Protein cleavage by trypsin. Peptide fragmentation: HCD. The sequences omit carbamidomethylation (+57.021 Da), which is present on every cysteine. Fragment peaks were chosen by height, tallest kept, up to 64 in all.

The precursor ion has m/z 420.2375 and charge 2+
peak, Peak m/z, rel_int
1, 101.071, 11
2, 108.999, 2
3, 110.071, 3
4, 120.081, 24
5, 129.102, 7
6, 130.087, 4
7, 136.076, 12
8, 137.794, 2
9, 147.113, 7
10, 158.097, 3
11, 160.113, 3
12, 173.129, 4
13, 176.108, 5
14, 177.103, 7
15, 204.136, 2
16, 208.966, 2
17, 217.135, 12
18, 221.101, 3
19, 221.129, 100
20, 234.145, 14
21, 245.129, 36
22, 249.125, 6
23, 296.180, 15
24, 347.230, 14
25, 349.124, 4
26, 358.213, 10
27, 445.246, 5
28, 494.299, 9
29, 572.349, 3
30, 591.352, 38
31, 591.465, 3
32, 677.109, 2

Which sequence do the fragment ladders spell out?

In neutral form, the 2+ precursor at m/z 420.2375 has a mass of 838.460 Da.

y-ion series, C-terminus onward, starting at 19.018 (water plus a proton):
y1 147.113: +128.095 = K
y2 234.145: +87.032 = S
y3 347.230: +113.085 = L/I
y4 494.299: +147.069 = F
y5 591.352: +97.053 = P
How far from the last y ion to MH+? 248.12 = a gap that could be F + T

So far the sequence reads [248.12]PFLSK, with masses in place of the unread parts. L = Leu or Ile.

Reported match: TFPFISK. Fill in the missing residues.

TF weighs 248.116, for the gap of 248.12.
Its calculated mass is 838.459 Da, and the precursor gives 838.460.

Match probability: 98%
Annotation: Imm-F (120.081), y1-H2O (129.102), y1-NH3 (130.087), y1 (147.113), internal-FP-CO (217.135), a2 (221.129), y2 (234.145), internal-FP (245.129), b2 (249.125), y5 2+ (296.180), y3 (347.230), internal-PFI (358.213), internal-PFIS (445.246), y4 (494.299), y5 (591.352)